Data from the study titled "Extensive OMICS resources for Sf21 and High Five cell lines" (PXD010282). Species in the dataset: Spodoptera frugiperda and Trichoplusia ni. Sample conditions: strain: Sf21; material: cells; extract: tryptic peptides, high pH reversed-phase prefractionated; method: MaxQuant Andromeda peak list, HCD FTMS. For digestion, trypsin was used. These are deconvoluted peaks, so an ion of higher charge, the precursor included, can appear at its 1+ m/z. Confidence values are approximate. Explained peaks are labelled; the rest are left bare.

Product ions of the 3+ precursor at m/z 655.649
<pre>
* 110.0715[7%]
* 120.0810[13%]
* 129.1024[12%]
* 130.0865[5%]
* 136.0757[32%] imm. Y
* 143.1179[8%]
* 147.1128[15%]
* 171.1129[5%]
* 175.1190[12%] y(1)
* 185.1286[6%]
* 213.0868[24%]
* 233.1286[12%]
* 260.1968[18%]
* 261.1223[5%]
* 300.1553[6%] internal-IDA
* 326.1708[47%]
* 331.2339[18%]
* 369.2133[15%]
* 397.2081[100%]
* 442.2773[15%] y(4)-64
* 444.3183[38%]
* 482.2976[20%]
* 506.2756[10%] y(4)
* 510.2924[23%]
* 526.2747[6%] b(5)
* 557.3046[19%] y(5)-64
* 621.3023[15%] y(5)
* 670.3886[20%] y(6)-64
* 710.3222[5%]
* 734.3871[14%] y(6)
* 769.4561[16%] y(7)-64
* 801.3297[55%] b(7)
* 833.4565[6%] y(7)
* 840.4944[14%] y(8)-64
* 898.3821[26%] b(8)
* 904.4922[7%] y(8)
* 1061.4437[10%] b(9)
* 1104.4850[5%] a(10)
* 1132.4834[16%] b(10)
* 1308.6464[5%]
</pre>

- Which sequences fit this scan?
  RPASNC(+57.02)DPYAVIDALM(+15.99)R [0.99]

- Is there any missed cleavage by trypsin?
  It has none.

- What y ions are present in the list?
  y1, y4, y5, y6, y7 and y8.

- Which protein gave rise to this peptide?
  Glutamine synthetase (LOC118273974, A0A9R0DBG2, Spodoptera frugiperda), residues 360 to 376; the same sequence is also encoded elsewhere (other genes: 1).

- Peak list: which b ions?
  b5, b7, b8, b9 and b10.